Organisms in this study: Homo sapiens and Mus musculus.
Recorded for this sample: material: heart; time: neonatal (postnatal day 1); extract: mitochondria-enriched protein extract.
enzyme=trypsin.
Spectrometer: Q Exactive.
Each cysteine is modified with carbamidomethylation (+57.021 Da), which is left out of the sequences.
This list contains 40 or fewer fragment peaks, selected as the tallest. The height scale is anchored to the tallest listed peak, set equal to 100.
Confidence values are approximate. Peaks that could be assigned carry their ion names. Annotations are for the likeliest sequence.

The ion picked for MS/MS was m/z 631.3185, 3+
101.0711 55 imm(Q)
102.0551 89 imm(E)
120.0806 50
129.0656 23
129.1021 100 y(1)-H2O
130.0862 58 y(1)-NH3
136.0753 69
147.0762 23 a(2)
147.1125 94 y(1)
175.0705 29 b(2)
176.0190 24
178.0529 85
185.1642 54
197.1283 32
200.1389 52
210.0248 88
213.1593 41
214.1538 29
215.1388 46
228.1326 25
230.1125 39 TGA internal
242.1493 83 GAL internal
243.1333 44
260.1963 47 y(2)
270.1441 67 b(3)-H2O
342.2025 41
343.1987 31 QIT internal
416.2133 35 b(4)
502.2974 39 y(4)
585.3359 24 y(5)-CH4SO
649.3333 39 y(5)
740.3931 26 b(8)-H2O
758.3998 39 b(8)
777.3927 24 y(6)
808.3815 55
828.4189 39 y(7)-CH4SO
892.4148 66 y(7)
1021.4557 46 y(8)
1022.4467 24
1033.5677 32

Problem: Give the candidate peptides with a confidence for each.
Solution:
- SSIQITGALEDQM(+15.99)NQLK 0.99

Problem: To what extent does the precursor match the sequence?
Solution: The calculated m/z is 631.3192, so the error is -1.1 ppm.

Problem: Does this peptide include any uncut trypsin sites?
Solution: There are none.

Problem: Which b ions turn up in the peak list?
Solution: b2, b4 and b8.